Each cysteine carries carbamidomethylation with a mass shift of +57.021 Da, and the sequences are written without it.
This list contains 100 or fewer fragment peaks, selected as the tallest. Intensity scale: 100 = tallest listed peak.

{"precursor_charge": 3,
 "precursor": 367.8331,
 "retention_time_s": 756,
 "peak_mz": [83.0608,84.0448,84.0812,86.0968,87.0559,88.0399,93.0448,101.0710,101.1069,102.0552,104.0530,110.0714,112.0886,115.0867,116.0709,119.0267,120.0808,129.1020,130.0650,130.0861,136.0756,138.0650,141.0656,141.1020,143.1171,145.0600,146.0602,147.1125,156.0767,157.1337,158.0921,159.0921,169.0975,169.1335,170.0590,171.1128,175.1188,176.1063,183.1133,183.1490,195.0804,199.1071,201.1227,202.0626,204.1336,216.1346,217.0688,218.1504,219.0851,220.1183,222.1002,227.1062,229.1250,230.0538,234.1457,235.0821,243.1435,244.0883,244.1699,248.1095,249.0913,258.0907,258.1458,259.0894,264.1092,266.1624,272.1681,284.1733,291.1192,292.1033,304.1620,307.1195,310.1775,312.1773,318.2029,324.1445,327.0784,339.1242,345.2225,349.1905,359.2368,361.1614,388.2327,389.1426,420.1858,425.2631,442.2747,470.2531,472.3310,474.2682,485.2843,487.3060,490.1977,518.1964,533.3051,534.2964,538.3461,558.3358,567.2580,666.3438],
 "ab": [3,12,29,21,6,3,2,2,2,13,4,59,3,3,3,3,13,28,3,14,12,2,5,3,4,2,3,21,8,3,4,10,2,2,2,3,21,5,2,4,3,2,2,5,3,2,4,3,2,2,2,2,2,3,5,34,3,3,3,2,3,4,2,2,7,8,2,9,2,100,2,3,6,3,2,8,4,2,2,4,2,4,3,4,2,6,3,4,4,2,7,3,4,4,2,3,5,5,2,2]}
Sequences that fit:
1) HN[-17.0265]GPENWHK (confidence 0.70)
Identified fragments: 84.0448: imm(E-H2O); 84.0812: imm(K-NH3); 87.0559: imm(N); 101.1069: imm(K); 102.0552: imm(E); 110.0714: imm(H); 129.1020: y1-H2O; 130.0861: y1-NH3; 147.1125: y1; 159.0921: imm(W); 195.0804: b4²⁺; 217.0688: b2-H2O; 235.0821: b2; 264.1092: a3; 266.1624: y2-H2O; 284.1733: y2; 292.1033: b3; 324.1445: int(WH); 470.2531: y3; 518.1964: b5; 567.2580: y4-NH3

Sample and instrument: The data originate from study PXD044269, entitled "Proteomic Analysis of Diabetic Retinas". Species: Mus musculus. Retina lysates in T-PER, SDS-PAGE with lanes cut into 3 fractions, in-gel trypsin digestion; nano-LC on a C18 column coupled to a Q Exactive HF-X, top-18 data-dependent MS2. Conditions of this sample: strain: C57BL/6J; material: retina; extract: global proteome (no glycan enrichment). The protein sample was treated with trypsin for digestion. Fragmentation = HCD.